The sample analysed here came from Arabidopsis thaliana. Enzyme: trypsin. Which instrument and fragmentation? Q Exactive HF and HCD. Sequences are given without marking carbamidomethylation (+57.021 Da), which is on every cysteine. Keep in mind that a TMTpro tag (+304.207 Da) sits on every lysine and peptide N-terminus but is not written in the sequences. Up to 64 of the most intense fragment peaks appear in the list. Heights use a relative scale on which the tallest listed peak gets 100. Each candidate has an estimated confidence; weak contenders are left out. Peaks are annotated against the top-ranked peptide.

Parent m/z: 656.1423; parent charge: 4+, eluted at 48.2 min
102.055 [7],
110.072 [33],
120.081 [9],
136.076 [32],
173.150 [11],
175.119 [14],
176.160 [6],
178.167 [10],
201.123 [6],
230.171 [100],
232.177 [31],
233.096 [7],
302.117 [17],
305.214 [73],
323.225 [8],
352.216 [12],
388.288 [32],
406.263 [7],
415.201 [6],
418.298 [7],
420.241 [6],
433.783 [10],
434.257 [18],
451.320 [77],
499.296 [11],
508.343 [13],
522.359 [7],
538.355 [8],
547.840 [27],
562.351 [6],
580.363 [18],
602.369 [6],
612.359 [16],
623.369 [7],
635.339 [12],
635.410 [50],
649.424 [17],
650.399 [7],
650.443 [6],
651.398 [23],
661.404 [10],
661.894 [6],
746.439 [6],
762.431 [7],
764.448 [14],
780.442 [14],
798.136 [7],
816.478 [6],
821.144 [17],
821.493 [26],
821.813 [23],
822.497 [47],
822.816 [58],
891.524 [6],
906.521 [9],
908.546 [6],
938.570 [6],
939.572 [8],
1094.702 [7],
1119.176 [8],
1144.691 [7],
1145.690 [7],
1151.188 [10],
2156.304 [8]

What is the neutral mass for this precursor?
Mass (neutral) 2620.540 Da, computed as (m/z − 1.00728) × 4.

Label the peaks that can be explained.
{"y(1)+": 451.320, "y(2)+": 580.363, "y(3)+": 651.398, "y(4)+": 780.442, "y(8)++": 764.448, "b(1)+": 434.257, "b(2)++": 433.783, "b(4)++": 547.840, "b(5)++": 612.359, "b(6)++": 661.894, "y(2)-H2O+": 562.351, "y(4)-H2O+": 762.431, "a(1)+": 406.263, "imm E": 102.055, "tag ion": 305.214}

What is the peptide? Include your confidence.
EKIDEVSKEAEK, probability 99%

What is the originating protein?
Heat shock 70 kDa protein 17 (HSP70-17, F4JMJ1), residues 772 to 783 (not unique: other genes encoding it, 3).

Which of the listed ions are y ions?
y1, y2, y3, y4 and y8.

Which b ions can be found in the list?
b1, b2, b4, b5 and b6.

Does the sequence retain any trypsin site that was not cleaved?
2, after K2 and K8.